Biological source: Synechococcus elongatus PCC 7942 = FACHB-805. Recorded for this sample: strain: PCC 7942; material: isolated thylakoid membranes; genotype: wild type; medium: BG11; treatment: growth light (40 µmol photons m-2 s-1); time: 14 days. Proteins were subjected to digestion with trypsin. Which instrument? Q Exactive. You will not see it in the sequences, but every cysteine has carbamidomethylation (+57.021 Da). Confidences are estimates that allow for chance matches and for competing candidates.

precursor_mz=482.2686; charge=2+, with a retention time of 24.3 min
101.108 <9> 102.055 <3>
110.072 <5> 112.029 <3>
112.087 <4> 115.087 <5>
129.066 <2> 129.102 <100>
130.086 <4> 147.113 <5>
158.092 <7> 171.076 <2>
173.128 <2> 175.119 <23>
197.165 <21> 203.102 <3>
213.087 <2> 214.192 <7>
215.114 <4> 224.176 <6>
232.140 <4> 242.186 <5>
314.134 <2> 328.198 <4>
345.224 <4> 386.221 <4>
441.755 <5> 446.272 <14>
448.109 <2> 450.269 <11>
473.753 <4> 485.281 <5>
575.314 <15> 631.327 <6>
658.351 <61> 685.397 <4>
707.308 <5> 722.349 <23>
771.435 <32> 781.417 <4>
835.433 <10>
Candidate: KIM[Oxidation]ETLGR (99%)
PTMs: oxidation on M3 | Calculated mass: 962.5219 Da | Mass error: +0.8 ppm | Protein match: Ferrochelatase (hemH, Q31S00) | Location: 220-227 | Stretches of unproven order: none
Peak assignments:
a1: 101.11
Imm-E: 102.06
Imm-R-NH3: 112.09
y1-NH3: 158.09
y1: 175.12
a2: 214.19
y2-NH3: 215.11
b2-H2O: 224.18
y2: 232.14
b2: 242.19
y3-NH3: 328.20
y3: 345.22
y4: 446.27
precursor-CH4SO^2: 450.27
precursor-NH3^2: 473.75
y5: 575.31
y6-CH4SO: 658.35
y6: 722.35
y7-CH4SO: 771.44
y7: 835.43